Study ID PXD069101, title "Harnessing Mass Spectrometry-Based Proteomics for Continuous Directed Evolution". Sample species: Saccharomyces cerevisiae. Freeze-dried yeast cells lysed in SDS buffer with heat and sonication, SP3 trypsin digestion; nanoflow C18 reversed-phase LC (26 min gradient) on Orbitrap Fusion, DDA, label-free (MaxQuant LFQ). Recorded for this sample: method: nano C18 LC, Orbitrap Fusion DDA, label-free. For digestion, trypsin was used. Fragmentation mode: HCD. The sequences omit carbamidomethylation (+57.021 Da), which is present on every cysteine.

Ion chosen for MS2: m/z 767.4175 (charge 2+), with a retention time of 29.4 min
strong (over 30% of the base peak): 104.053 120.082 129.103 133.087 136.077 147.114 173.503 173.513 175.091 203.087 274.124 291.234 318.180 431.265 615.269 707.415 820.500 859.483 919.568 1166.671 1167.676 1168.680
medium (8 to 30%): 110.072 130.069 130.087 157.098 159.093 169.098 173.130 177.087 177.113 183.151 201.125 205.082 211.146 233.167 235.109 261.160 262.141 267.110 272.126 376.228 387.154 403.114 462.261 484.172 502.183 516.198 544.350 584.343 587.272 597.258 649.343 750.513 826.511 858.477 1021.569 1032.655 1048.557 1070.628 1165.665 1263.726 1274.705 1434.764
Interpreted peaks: 129.103 (a2) | 130.087 (y1-NH3) | 136.077 (immonium Y) | 147.114 (y1) | 157.098 (b2) | 261.160 (y2) | 272.126 (b3) | 318.180 (y3) | 376.228 (internal VIY) | 387.154 (b4) | 403.114 (internal GDDD) | 431.265 (y4) | 484.172 (b5-H2O) | 502.183 (b5) | 544.350 (y5) | 587.272 (a6) | 597.258 (b6-H2O) | 615.269 (b6) | 707.415 (y6) | 820.500 (y7) | 919.568 (y8) | 1032.655 (y9) | 1434.764 (y13)
Best hit: VGDDDLVIYLLGNK [0.99]
Modified residues: none | Chemical formula: C69H112N16O23 | Calculated mass: 1532.8086 Da | Cleavages seen: 13 of 13 | Source protein: GTP-binding protein YPT52 (YPT52, P36018) | Species: Saccharomyces cerevisiae